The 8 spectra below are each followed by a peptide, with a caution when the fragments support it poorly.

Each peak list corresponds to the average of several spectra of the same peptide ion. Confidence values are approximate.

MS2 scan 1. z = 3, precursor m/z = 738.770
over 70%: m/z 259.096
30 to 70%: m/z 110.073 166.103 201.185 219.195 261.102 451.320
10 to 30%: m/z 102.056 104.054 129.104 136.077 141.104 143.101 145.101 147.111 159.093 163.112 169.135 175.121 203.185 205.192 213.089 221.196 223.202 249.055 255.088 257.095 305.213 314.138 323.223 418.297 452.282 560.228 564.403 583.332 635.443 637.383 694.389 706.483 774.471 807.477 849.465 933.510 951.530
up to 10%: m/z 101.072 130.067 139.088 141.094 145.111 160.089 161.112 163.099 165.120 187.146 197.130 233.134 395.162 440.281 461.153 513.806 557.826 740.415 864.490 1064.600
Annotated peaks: 101.07: Imm-Q, 102.06: Imm-E, 305.21: tag ion, 451.32: y_1, 452.28: b_1, 564.40: y_2, 635.44: y_3, 694.39: b_3, 706.48: y_4, 807.48: b_4, 864.49: b_5, 933.51: b_6-H2O, 951.53: b_6, 1064.60: b_7
Assignment: (itraq8)-FNQIGSLTETLAAIK(itraq8), high, 99%
Modifications: an iTRAQ 8-plex tag on the N-terminus and an iTRAQ 8-plex tag on K15 | Intensity explained: 23% | Residues the ladder does not order: N2-Q3, T8-L11

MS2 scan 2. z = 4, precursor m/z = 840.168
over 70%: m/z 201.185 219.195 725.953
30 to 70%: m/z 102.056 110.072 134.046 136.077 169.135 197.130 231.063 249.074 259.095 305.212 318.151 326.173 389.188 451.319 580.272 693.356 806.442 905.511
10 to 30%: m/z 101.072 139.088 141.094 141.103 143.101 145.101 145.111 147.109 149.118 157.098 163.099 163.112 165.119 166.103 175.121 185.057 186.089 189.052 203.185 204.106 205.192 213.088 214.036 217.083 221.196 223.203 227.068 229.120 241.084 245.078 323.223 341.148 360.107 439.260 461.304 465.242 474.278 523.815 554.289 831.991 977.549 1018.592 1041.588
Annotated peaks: 101.07: Imm-Q, 102.06: Imm-E, 134.05: y_1, 136.08: Imm-Y, 231.06: y_2-H2O, 249.07: y_2, 305.21: tag ion, 326.17: PVE internal, 341.15: PDQ internal, 360.11: y_3-H2O, 439.26: PVEL internal, 465.24: b_1, 554.29: PVELD internal, 580.27: b_2, 693.36: b_3, 725.95: b_7++, 806.44: b_4, 831.99: b_9++, 905.51: b_5, 977.55: b_11++, 1018.59: b_6, 1041.59: b_12++
Assignment: (itraq8)-C(cam)DLLVIK(itraq8)PDQYQTPVELDDEEDD, high, 99%
Modifications: an iTRAQ 8-plex tag on the N-terminus, carbamidomethylation on C1 and an iTRAQ 8-plex tag on K7 | Intensity explained: 44% | Residues the ladder does not order: P8-D9, Q10-Y11, T13-E21

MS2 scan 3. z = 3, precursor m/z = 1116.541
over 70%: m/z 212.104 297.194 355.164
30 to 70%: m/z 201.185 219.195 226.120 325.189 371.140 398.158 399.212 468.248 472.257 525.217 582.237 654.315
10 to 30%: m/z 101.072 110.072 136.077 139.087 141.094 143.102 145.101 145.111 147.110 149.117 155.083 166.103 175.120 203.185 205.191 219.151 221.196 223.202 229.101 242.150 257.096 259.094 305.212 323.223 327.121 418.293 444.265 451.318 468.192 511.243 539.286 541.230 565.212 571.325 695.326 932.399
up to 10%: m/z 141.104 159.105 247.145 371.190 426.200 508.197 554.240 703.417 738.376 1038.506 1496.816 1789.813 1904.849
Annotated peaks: 101.07: Imm-Q, 110.07: Imm-H, 175.12: y_1, 305.21: tag ion, 399.21: y_3, 654.32: y_11-H2O++
Assignment: (itraq8)-C(pyrocam)LNPGGIFVAQN(deam)GVC(cam)FLQQEEAIDSHR, low, 40% / (itraq8)-C(pyrocam)LN(deam)PGGIFVAQNGVC(cam)FLQQEEAIDSHR, very low, 15%
Localization is not certain.

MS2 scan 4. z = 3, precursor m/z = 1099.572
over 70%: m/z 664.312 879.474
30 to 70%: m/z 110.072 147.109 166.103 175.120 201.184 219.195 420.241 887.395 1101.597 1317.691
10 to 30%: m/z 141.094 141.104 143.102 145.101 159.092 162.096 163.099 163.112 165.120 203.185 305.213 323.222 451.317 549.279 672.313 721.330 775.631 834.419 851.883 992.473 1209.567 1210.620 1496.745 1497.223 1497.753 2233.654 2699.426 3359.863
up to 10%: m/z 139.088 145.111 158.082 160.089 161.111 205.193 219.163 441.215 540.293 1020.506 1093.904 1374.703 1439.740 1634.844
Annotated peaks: 110.07: Imm-H, 159.09: Imm-W, 175.12: y_1, 305.21: tag ion, 420.24: b_1, 441.22: y_3, 540.29: y_4, 549.28: b_2, 664.31: b_3, 672.31: b_9++, 721.33: b_4, 834.42: b_5, 851.88: b_12++, 879.47: y_7, 887.40: b_13++, 1020.51: b_6, 1093.90: prec-NH3+++, 1374.70: y_21++
Assignment: (itraq8)-DEN(deam)GIWHGEETEAVLK(itraq8)PEIVHER, high, 99%
Modifications: an iTRAQ 8-plex tag on the N-terminus, deamidation on N3 and an iTRAQ 8-plex tag on K16 | Intensity explained: 47% | Residues the ladder does not order: H7-E9, E10-E12, V14-K16, P17-I19, H21-E22

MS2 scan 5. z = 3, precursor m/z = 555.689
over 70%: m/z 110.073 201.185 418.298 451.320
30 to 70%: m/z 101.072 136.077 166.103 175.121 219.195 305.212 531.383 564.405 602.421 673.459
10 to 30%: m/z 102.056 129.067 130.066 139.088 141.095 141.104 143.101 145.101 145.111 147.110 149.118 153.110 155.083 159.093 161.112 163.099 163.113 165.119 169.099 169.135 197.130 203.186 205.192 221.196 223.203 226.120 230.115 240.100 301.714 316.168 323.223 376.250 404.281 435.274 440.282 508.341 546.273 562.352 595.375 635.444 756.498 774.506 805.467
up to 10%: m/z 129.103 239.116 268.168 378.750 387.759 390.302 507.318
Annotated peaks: 101.07: Imm-Q, 305.21: tag ion, 390.30: a_1, 418.30: b_1, 451.32: y_1, 531.38: b_2, 564.41: y_2, 602.42: b_3, 635.44: y_3, 673.46: b_4, 756.50: b_5-H2O, 774.51: b_5
Assignment: (itraq8)-ILAATQQALK(itraq8), high, 99%
Modifications: an iTRAQ 8-plex tag on the N-terminus and an iTRAQ 8-plex tag on K10 | Intensity explained: 32% | Residues the ladder does not order: none

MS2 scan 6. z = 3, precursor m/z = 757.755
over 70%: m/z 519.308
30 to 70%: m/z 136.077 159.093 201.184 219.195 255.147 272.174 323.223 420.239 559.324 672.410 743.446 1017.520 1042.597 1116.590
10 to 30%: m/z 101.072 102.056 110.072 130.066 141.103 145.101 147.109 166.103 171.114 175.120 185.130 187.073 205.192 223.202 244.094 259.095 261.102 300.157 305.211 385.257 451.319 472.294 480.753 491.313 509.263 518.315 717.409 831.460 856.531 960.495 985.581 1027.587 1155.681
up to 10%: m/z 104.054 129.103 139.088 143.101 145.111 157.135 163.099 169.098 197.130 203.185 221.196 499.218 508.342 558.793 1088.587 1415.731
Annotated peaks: 102.06: Imm-E, 157.14: IA-CO internal, 171.11: LG internal, 175.12: y_1, 185.13: IA internal, 187.07: EG internal, 197.13: VP internal, 244.09: NE internal, 255.15: y_2-NH3, 272.17: y_2, 300.16: LGE internal, 305.21: tag ion, 385.26: y_3, 420.24: b_1, 472.29: y_4, 491.31: a_2, 499.22: PTNEG internal, 519.31: b_2, 559.32: y_5, 672.41: y_6, 717.41: b_4, 743.45: y_7, 831.46: b_5, 856.53: y_8, 960.50: b_6, 985.58: y_9, 1017.52: b_7, 1042.60: y_10, 1088.59: a_8, 1116.59: b_8, 1155.68: y_11, 1415.73: b_11
Assignment: (itraq8)-DVPTNEGVLGEIALSSLPR, high, 99%
Modifications: an iTRAQ 8-plex tag on the N-terminus | Intensity explained: 63% | Residues the ladder does not order: P3-T4

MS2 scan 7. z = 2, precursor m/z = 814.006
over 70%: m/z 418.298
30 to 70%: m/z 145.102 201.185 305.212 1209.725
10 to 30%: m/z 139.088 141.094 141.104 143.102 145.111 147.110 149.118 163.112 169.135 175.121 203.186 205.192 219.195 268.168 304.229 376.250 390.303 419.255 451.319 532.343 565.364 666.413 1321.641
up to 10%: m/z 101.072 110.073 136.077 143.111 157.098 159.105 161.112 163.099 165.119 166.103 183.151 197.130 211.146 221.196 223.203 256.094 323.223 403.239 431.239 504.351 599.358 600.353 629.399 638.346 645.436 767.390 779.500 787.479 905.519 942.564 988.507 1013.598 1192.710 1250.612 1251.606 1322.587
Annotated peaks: 136.08: Imm-Y, 268.17: PVA internal, 305.21: tag ion, 390.30: a_1, 418.30: b_1, 431.24: PVAY internal, 451.32: y_1, 565.36: y_2, 666.41: y_3, 779.50: y_4, 942.56: y_5, 1013.60: y_6, 1192.71: y_8-NH3, 1209.73: y_8
Assignment: (itraq8)-IPVAYLTNK(itraq8), high, 99%
Modifications: an iTRAQ 8-plex tag on the N-terminus and an iTRAQ 8-plex tag on K9 | Intensity explained: 34% | Residues the ladder does not order: P2-V3

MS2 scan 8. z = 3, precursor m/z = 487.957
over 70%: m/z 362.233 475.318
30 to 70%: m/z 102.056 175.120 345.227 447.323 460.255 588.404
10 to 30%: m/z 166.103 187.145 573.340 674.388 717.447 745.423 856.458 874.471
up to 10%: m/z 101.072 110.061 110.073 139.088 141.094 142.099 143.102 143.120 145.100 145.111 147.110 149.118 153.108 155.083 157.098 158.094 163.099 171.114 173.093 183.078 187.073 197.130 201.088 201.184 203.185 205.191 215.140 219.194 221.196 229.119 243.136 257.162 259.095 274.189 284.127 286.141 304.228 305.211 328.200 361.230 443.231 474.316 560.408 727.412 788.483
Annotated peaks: 102.06: Imm-E, 143.12: AV-CO internal, 145.10: AT-CO internal, 155.08: AT-H2O internal, 158.09: y_1-NH3, 171.11: AV internal, 173.09: AT internal, 175.12: y_1, 183.08: EA-H2O internal, 187.07: DA internal, 187.15: TL-CO internal, 197.13: TL-H2O internal, 201.09: EA internal, 215.14: TL internal, 229.12: LD internal, 243.14: IE internal, 257.16: y_2-NH3, 274.19: y_2, 286.14: DAV internal, 305.21: tag ion, 328.20: y_3-NH3, 345.23: y_3, 362.23: b_1, 443.23: y_4-NH3, 447.32: a_2, 460.26: y_4, 475.32: b_2, 560.41: a_3, 573.34: y_5, 588.40: b_3, 674.39: y_6, 717.45: b_4, 727.41: y_7-H2O, 745.42: y_7, 788.48: b_5, 856.46: y_8-H2O, 874.47: y_8
Assignment: (itraq8)-GLIEATLDAVR, high, 99%
Modifications: an iTRAQ 8-plex tag on the N-terminus | Intensity explained: 87% | Residues the ladder does not order: none

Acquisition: The specimen is from Escherichia coli. Ions fragmented via HCD.